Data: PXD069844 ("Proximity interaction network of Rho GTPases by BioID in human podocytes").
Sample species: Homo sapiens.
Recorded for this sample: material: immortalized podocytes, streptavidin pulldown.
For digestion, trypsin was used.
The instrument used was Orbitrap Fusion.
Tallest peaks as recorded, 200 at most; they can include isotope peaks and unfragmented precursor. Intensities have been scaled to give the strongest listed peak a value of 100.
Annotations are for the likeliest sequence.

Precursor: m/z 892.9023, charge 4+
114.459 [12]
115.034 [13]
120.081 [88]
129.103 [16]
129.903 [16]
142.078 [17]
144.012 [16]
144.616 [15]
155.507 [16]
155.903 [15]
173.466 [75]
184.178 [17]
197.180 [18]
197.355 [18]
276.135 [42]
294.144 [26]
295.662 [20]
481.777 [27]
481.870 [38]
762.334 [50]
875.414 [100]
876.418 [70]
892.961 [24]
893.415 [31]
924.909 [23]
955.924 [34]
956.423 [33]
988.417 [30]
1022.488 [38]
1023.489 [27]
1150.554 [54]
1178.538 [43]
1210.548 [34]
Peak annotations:
y2 +M[+15.9949]K: 294.144
b6: 762.334
b7 +L: 875.414
b8 +F: 1022.488
b9 +Q: 1150.554
y1-H2O: 129.103
b16-NH3(2+): 955.924
int FQ: 276.135
imm(F): 120.081
b7 13C: 876.418
b16-NH3(2+) 13C: 956.423
b8 13C: 1023.489
Top hit: FRC[+58.0055]PEALFQPSFLGM[+15.9949]ESC[+58.0055]GIHETTFNSIM[+15.9949]K (uncertain)
Neutral mass: 3567.580 Da